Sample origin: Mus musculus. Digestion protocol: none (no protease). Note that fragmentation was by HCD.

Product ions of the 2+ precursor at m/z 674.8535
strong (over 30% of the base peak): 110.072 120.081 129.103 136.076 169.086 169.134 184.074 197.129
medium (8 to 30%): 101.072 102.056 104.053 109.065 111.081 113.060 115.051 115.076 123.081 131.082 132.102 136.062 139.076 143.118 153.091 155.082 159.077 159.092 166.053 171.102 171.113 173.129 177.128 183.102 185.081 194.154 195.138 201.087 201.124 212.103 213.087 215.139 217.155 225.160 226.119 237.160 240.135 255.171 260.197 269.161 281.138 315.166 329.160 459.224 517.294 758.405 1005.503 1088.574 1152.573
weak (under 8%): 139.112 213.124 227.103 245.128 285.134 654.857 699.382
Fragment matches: 132.102 y1 +L, 260.197 y2 +K, 1005.503 y8, 1152.573 y9 +F, 197.129 b2 +PV, 459.224 b4 +FD, 1088.574 y9-CH4SO, 169.134 a2, 101.072 imm Q, 104.053 imm M, 120.081 imm F
First choice: PVFDNLM[Oxidation]QQKL - 99%
Modifications: oxidation on M7
Molecular formula: C60H97N15O18S
Precursor error: +5.0 ppm
Intensity explained: 30%
Bond coverage: 5 of 10
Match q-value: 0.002
Order not shown by the fragments: P1-V2, N5-Q9